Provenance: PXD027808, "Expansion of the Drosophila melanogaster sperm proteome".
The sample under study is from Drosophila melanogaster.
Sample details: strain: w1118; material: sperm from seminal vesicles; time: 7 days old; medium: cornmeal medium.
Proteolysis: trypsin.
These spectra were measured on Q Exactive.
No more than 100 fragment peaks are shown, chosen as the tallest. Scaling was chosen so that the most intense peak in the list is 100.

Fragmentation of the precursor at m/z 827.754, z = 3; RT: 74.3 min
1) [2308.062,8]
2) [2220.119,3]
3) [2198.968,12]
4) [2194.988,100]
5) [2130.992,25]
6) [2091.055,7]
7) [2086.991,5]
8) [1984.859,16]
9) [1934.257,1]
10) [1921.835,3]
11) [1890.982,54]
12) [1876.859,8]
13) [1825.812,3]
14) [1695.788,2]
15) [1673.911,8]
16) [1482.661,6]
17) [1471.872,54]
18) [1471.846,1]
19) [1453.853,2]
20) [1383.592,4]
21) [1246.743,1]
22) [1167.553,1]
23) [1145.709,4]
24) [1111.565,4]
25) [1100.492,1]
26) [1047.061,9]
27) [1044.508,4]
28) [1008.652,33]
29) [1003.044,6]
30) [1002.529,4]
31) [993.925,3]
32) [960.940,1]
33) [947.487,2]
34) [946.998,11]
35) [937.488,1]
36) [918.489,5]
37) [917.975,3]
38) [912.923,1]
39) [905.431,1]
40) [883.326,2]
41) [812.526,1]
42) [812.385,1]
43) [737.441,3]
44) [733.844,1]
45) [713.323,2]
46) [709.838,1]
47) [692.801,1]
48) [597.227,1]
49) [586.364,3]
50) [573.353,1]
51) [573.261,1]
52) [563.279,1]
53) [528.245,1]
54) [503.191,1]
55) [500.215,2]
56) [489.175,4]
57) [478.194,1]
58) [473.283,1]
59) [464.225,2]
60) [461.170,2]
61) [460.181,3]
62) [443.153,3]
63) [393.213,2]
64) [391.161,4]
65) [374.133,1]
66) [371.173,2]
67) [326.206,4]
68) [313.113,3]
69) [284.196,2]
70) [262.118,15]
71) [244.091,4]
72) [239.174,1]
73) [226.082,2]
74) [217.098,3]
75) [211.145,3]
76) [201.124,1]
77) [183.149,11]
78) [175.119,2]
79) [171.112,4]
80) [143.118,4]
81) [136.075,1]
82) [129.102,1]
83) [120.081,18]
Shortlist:
  FNESLGC(+57.02)SDPQTHPVLIIGQLR, probability 99%
Modified residues: carbamidomethylation on C7 | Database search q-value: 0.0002 | Protein match: Granny smith, isoform F (grsm, A0A0C4FEI8) | Taxon: Drosophila melanogaster | Residues whose order the peaks leave open: F1-N2, G6-C7, S8-D9, P10-Q11, P14-V15, G19-L21
Peaks accounted for: imm F = 120.081; y1 = 175.119; b2 = 262.118; int IIG = 284.196; b3-NH3 = 374.133; b3 = 391.161; b4-H2O = 460.181; b4-NH3 = 461.170; int PQTH = 464.225; y4 = 473.283; b4 = 478.194; b5-H2O = 573.261; y10++ = 573.353; y5 = 586.364; y7 = 812.526; y17-NH3++ = 937.488; y18++ = 1002.529; y9 = 1008.652; y10 = 1145.709; y11 = 1246.743; y13-H2O = 1453.853; y13 = 1471.872; y15 = 1673.911; y17 = 1890.982; y20 = 2220.119